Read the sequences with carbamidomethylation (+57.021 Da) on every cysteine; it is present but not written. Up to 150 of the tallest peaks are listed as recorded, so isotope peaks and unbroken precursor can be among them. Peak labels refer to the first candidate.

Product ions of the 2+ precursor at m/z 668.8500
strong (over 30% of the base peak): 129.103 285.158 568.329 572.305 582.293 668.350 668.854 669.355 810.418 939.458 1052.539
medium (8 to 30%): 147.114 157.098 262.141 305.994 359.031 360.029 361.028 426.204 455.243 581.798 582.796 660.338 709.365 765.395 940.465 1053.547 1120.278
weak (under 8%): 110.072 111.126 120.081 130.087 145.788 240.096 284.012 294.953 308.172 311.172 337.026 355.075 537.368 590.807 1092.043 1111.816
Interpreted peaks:
* 147.11 = y(1) +K
* 262.14 = y(2) +D
* 572.31 = y(5) +PNV
* 709.37 = y(6) +H
* 810.42 = y(7) +T
* 939.46 = y(8) +Q(+0.98)
* 1052.54 = y(9) +L
* 590.81 = y(10)²⁺ +Q
* 157.10 = b(2) +GV
* 285.16 = b(3) +Q
* 765.40 = b(7)
* 130.09 = y(1)-NH3
* 581.80 = y(10)-H2O²⁺
* 582.29 = y(10)-NH3²⁺
* 129.10 = a(2)
* 660.34 = prec-NH3²⁺
* 668.85 = prec²⁺
* 311.17 = int PNV
* 426.20 = int PNVD
* 110.07 = imm. H
* 582.80 = y(10)-NH3²⁺ M+1
* 669.36 = prec²⁺ M+1
* 940.47 = y(8) M+1
* 1053.55 = y(9) M+1
Leading candidate: GVQLQ(+0.98)THPNVDK
Posterior probability: 99%
Calculated mass: 1335.6783 Da; Share of listed intensity explained: 75%; Cleavages seen: 8 of 11; Measured neutral mass: 1335.685 Da; Residues whose order the peaks leave open: G1-V2, P8-V10

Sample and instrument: The origin of the sample is Homo sapiens. For digestion, trypsin was used. Fragmentation method: HCD.